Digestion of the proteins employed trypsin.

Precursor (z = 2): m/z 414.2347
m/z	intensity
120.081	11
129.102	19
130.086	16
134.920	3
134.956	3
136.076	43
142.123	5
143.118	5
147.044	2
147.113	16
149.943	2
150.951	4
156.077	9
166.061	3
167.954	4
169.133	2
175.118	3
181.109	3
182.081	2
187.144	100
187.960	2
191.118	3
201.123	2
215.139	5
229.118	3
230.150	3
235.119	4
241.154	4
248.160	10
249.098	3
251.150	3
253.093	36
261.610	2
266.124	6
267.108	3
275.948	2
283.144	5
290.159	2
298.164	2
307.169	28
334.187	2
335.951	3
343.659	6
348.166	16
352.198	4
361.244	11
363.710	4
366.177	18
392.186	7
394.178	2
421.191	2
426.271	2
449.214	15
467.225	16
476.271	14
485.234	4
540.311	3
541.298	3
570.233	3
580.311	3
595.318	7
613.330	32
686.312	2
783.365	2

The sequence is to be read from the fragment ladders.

Neutral precursor mass: 826.455 Da, from m/z 414.2347 at charge 2+.

y fragments, read from the C-terminus, starting with one water and one proton (19.018):
y1 147.113: +128.095 = K
y2 248.160: +101.047 = T
y3 361.244: +113.084 = L/I
y4 476.271: +115.027 = D
y5 613.330: +137.059 = H
From: last y ion; to: whole peptide (MH+); difference: 214.13 = a gap that fits L/I + T (order open)

b ions: N-terminus first, starting mass one proton (1.007):
b2 215.139: +214.132 = a gap that fits L/I + T (order open)
b3 352.198: +137.059 = H
b4 467.225: +115.027 = D
b5 580.311: +113.086 = L/I
Gap between the last b ion and the whole peptide (MH+, less water): 229.14 = a gap that fits K + T (order open)

Reading, N- to C-terminus: [214.132 Da]HDLTK (unresolved stretches are given as masses). L is written for L/I.

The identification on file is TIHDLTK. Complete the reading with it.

The gap of 214.132 is TI, calculated 214.132.
Peptide mass: 826.455 Da (calculated).

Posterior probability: 0.99
Ion assignments:
129.102  y1-H2O
130.086  y1-NH3
147.113  y1
187.144  a2
201.123  DL-CO internal
215.139  b2
229.118  DL internal
230.150  y2-H2O
248.160  y2
251.150  IH internal
253.093  HD internal
298.164  y5-H2O 2+
307.169  y5 2+
334.187  b3-H2O
352.198  b3
361.244  y3
363.710  y6 2+
366.177  IHD internal
449.214  b4-H2O
467.225  b4
476.271  y4
580.311  b5
595.318  y5-H2O
613.330  y5